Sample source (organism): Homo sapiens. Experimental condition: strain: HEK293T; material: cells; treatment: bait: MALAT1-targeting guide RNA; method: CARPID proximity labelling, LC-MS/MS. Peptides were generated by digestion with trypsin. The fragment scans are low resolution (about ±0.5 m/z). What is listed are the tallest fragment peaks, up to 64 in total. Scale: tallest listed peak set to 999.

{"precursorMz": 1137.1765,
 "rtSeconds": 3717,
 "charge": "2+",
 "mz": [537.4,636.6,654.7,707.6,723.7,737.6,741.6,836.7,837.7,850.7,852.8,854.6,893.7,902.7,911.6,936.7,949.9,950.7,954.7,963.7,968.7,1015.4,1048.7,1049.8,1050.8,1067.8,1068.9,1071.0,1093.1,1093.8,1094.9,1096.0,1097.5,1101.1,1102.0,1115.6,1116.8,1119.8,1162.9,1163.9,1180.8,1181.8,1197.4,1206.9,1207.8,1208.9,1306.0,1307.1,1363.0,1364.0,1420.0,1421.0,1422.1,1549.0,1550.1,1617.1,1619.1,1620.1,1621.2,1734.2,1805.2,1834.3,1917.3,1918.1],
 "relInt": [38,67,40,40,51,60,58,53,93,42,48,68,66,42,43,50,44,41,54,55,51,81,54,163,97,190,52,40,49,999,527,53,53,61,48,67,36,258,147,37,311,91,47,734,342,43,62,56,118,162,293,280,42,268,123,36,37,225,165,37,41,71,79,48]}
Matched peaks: 1093.8 y10 | 1206.9 y11 +L | 1306.0 y12 +V | 1363.0 y13 +G | 1420.0 y14 +G | 1549.0 y15 +Q[+0.9840] | 1620.1 y16 +A | 1834.3 y18 +TI | 654.7 b7 | 854.6 b9 +AQ[+0.9840] | 911.6 b10 +G | 968.7 b11 +G | 1067.8 b12 +V | 1180.8 b13 +L | 1917.3 b20 | 1015.4 y21-H2O++ | 636.6 b7-H2O | 707.6 b8-H2O | 836.7 b9-H2O | 837.7 b9-NH3 | 893.7 b10-H2O | 1049.8 b12-H2O | 1162.9 b13-H2O | 1617.1 b17-NH3 | 1364.0 a15 | 1050.8 b12-H2O 13C | 1068.9 b12 13C | 1094.9 y10 13C | 1181.8 b13 13C | 1207.8 y11 13C | 1307.1 y12 13C | 1421.0 y14 13C | 1550.1 y15 13C | 1621.2 y16 13C | 1918.1 b20 13C
Hits:
  LLGGVTIAQ[+0.9840]GGVLPNIQ[+0.9840]AVLLPK, 45%
  LLGGVTIAQ[+0.9840]GGVLPN[+0.9840]IQAVLLPK, 45%
The site of the modification is ambiguous.
Precursor neutral mass: 2272.338 Da